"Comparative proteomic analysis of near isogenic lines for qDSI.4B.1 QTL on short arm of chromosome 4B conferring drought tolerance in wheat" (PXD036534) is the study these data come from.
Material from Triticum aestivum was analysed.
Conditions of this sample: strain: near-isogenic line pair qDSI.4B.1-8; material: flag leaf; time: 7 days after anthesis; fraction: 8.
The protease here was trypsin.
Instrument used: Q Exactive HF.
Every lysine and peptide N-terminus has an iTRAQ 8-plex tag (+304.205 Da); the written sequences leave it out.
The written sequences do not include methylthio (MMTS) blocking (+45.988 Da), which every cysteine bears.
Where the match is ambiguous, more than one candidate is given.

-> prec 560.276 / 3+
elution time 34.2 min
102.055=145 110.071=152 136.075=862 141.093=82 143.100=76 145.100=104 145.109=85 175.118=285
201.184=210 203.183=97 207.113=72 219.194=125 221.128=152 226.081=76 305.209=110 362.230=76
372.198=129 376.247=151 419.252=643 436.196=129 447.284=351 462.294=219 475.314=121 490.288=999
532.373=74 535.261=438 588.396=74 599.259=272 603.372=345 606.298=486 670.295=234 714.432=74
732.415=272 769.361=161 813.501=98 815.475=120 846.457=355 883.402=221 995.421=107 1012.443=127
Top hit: NALENYAYNM(+15.99)R (prob. 0.99)
Modifications: oxidation on M10
Elemental formula: C65[13C]7H111N20[15N]O23S
Monoisotopic mass: 1677.8088 Da
Share of listed intensity explained: 72%
Bond coverage: 9 of 10
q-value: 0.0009
Assignments:
b2: 490.288
Imm-Y: 136.075
b1: 419.252
y5-CH4SO: 606.298
y4-CH4SO: 535.261
b5: 846.457
b3: 603.372
y1: 175.118
y4: 599.259
b4: 732.415
y5: 670.295
y7-CH4SO: 883.402
a2: 462.294
y6-CH4SO: 769.361
Imm-E: 102.055
y3-CH4SO: 372.198
y3: 436.196
y8-CH4SO: 1012.443
intact tag: 305.209